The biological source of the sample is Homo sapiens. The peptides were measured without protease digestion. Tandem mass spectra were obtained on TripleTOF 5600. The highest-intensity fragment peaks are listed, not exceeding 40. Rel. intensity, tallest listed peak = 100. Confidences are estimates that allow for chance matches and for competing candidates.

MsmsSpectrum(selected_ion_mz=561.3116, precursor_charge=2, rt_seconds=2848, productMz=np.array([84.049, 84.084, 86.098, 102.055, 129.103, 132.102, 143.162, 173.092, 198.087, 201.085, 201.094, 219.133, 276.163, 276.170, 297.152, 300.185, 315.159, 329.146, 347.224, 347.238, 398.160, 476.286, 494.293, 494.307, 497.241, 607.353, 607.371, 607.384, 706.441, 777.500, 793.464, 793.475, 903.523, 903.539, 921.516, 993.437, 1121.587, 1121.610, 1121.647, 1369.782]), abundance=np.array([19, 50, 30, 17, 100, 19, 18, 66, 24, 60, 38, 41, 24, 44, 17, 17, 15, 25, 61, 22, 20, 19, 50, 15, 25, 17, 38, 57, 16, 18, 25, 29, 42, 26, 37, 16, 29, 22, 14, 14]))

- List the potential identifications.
    AEQSVLFKSL: firm

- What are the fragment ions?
  132.102	y1
219.133	y2
347.224	y3
494.293	y4
607.384	y5
706.441	y6
793.475	y7
921.516	y8
201.085	b2
329.146	b3
476.286	y4-H2O
903.523	y8-H2O
398.160	b4-H2O
497.241	b5-H2O
173.092	a2
1121.610	precursor
276.170	int FK
86.098	Imm-L/I
102.055	Imm-E